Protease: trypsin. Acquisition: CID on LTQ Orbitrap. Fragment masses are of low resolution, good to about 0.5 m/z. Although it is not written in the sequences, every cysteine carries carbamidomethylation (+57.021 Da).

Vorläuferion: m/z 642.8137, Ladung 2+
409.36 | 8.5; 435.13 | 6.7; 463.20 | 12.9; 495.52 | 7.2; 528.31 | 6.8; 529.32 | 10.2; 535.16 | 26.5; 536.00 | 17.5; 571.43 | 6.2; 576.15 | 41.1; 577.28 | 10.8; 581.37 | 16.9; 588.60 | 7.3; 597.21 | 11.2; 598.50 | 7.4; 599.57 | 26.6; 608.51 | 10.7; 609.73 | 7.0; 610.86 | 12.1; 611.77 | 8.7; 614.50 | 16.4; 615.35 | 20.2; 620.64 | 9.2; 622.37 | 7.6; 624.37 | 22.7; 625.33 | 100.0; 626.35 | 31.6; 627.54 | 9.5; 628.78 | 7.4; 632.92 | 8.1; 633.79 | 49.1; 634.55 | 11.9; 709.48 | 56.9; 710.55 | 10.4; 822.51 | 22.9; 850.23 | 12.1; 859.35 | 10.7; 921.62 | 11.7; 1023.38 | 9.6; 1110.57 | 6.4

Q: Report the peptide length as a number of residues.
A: 11 amino acid residues.

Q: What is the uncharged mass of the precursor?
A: The value is 1283.613 Da, the product of (m/z − 1.00728) and 2.

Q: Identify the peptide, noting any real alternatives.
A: AYEVLGNEFSR [0.99]

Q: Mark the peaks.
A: 409.36 = y3; 709.48 = y6; 822.51 = y7; 921.62 = y8; 463.20 = b4; 576.15 = b5; 1023.38 = b9; 1110.57 = b10; 598.50 = y10-18^2; 615.35 = b6-18; 859.35 = b8-17; 435.13 = a4; 633.79 = p-18^2; 577.28 = b5 isotope; 710.55 = y6 isotope

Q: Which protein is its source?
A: Chaperone protein DNAJ, putative (Tb06.5F5.890, Q583M2), residues 52 to 62.

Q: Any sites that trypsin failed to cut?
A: There are none.